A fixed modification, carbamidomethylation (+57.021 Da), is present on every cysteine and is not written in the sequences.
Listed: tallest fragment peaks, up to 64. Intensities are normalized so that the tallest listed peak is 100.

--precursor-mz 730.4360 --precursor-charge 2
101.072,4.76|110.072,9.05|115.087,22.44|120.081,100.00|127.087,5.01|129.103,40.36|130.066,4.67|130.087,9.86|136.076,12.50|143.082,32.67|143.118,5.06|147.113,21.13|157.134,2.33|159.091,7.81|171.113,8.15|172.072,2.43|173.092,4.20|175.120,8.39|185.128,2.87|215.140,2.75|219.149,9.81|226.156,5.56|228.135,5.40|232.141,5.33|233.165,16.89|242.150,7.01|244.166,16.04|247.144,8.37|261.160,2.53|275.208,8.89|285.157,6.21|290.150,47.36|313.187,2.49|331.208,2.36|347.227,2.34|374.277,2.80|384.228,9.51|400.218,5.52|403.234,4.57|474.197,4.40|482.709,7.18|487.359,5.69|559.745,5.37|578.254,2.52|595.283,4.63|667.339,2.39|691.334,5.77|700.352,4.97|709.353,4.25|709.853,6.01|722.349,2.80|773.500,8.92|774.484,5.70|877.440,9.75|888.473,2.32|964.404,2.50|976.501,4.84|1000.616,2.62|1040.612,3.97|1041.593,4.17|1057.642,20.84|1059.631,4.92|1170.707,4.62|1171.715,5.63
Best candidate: [Carbamyl]-VFIGNLNTALVKK, medium / [Carbamyl]-VFIGNLNTAIVKK, very low
These differ only by I and L, which have the same mass.
Marked peaks (first sequence): a1 115.087, Imm-F 120.081, y1-H2O 129.103, y1-NH3 130.087, b1 143.082, IG-CO internal 143.118, y1 147.113, AL-CO internal 157.134, IG internal 171.113, GN internal 172.072, TA internal 173.092, AL internal 185.128, NL internal 228.135, FI-CO internal 233.165, FI internal 261.160, y2 275.208, IGN internal 285.157, b2 290.150, y3 374.277, LNTA internal 400.218, b3 403.234, y4 487.359, y9 1000.616, y10-NH3 1040.612, y10 1057.642

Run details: Species sampled: Homo sapiens. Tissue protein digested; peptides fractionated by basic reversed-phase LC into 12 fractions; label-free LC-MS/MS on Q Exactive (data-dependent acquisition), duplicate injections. Conditions of this sample: material: lung tissue; clinical group: lung squamous cell carcinoma tumor; method: label-free LC-MS/MS, Q Exactive, basic reversed-phase fractionation; fraction: bRPLC fraction 06. Enzymatic digestion was performed using trypsin. Acquired with HCD fragmentation.